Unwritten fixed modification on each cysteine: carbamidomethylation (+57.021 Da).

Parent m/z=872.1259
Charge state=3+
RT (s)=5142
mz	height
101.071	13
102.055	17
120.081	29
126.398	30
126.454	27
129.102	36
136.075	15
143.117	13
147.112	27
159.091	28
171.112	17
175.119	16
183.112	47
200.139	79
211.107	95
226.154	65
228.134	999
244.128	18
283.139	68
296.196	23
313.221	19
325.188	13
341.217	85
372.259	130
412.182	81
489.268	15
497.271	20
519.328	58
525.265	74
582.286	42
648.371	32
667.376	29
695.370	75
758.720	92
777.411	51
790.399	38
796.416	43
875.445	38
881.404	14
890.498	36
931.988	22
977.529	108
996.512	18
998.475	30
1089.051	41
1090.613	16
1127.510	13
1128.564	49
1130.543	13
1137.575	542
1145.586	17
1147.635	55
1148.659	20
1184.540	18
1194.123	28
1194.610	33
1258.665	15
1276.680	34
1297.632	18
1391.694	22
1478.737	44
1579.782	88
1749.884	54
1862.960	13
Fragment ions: 147.112: y1 | 372.259: y3 | 519.328: y4 | 648.371: y5 | 777.411: y6 | 890.498: y7 | 977.529: y8 | 489.268: y8^2 | 1090.613: y9 | 1147.635: y10 | 1276.680: y11 | 1391.694: y12 | 1478.737: y13 | 1579.782: y14 | 790.399: y14^2 | 1749.884: y16 | 875.445: y16^2 | 1862.960: y17 | 931.988: y17^2 | 996.512: y18^2 | 1089.051: y20^2 | 1137.575: y21^2 | 758.720: y21^3 | 1194.123: y22^2 | 796.416: y22^3 | 228.134: b2 | 341.217: b3 | 129.102: y1-H2O | 1258.665: y11-H2O | 1128.564: y21-H2O^2 | 211.107: b2-NH3 | 200.139: a2 | 313.221: a3 | 143.117: internal LG-CO | 171.112: internal LG | 226.154: internal PK | 283.139: internal PGQ | 325.188: internal NIP | 412.182: internal PGQE | 525.265: internal PGQEL | 582.286: internal PGQELG | 101.071: imm Q | 102.055: imm E | 120.081: imm F
Top candidate: LNIPGQELGITSDEGLSLEEFPKK
Confidence: very high
Molecular formula: C116H188N28O40; Precursor mass error: +0.8 ppm; Explained intensity: 87%; Cleavages seen: 19 of 23; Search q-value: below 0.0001; Neutral mass: 2613.356 Da

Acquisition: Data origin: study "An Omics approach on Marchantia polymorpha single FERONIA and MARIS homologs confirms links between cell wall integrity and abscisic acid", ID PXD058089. The sample analysed here came from Marchantia polymorpha. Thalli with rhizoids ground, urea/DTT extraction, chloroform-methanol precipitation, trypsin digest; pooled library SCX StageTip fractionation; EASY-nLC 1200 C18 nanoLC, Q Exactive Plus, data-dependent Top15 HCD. The sample: run type: fraction series; material: thallus with rhizoids; pooled conditions: Tak-1, Tak-2, Mpfer-1, Mpmri-1; extract: strong cation exchange fractionation; fraction: SCX fraction 8. Digested with trypsin. MS instrument: Q Exactive Plus | fragmentation: HCD.